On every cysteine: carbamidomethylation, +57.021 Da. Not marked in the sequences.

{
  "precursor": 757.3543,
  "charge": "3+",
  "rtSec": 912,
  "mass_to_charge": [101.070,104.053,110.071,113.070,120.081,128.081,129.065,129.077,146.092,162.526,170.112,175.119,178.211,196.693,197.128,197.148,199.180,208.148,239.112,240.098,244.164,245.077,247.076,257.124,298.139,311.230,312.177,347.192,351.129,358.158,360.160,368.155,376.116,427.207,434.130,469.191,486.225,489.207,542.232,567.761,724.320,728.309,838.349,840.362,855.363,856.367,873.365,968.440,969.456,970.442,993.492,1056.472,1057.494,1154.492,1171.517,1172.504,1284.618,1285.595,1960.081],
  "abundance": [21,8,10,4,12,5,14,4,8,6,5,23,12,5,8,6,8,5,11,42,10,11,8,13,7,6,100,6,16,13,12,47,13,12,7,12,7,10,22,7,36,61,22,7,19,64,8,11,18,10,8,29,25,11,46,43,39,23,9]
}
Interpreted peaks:
175.119	y1 +R
312.177	y2 +H
427.207	y3 +D
542.232	y4 +D
728.309	y5 +W
856.367	y6 +Q
969.456	y7 +L
1056.472	y8 +S
1171.517	y9 +D
1284.618	y10 +I
257.124	b2 +QQ
873.365	b7
838.349	y6-H2O
1154.492	y9-NH3
239.112	b2-H2O
240.098	b2-NH3
368.155	b3-NH3
724.320	b6-H2O
855.363	b7-H2O
968.440	b8-H2O
101.070	a1
245.077	internal-ED
247.076	internal-DM
358.158	internal-LED
360.160	internal-DMI
376.116	internal-EDM
104.053	M immonium
110.071	H immonium
First choice: QQQLEDMIIDSLQWDDHR
Conf.: confident
Modifications: none | Calculated monoisotopic mass: 2269.0433 Da | Mass error: -1.0 ppm | Explained intensity: 70% | Bonds covered: 12 of 17 | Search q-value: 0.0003 | Precursor neutral mass: 2269.041 Da | Stretches of unproven order: Q3-M7

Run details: For digestion, trypsin was used. The data come from Orbitrap Fusion Lumos.